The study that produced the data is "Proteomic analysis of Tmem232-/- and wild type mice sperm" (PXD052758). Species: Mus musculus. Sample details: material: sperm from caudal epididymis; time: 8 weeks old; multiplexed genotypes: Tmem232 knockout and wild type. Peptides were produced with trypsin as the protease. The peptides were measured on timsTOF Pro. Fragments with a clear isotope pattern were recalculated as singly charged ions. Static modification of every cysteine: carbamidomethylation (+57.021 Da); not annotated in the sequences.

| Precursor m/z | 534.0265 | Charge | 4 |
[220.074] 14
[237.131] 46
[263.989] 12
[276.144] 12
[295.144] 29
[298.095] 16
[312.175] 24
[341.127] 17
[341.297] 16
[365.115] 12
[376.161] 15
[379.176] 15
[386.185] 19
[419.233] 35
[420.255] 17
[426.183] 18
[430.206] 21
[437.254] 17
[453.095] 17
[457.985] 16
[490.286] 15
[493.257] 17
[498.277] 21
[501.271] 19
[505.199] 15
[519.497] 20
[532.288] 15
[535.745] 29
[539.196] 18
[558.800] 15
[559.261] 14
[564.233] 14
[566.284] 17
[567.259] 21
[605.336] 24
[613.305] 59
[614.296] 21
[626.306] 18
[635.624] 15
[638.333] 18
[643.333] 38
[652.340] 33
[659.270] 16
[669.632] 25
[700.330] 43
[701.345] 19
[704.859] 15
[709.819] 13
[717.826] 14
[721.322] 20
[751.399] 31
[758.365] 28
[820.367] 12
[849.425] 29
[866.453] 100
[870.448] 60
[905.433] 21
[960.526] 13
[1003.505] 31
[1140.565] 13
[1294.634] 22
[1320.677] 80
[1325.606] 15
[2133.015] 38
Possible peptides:
#1 HVSLPAFNHLFGLSDSVHR - 99%
Theoretical neutral mass: 2132.0916 Da
Precursor error: -6.9 ppm
Intensity explained: 46%
Bond coverage: 12 of 18
Source protein: Protein phosphatase 1F (Ppm1f, Q8CGA0)
Residues: 170-188
Organism: Mus musculus
Precursor neutral mass: 2132.077 Da
Residues the ladder does not order: H1-V2, S3-L4, P5-A6, F7-N8, S16-V17, H18-R19
Peak identities: b2 at 237.131; y2-NH3 at 295.144; y2 at 312.175; b4-H2O at 419.233; int PAFN at 430.206; b4 at 437.254; b9-H2O^2+ at 493.257; y4 at 498.277; b10^2+ at 558.800; y15^3+ at 566.284; b6 at 605.336; y5 at 613.305; b12-NH3^2+ at 652.340; y6 at 700.330; b8-NH3 at 849.425; b8 at 866.453; y8 at 870.448; b9 at 1003.505; b12 at 1320.677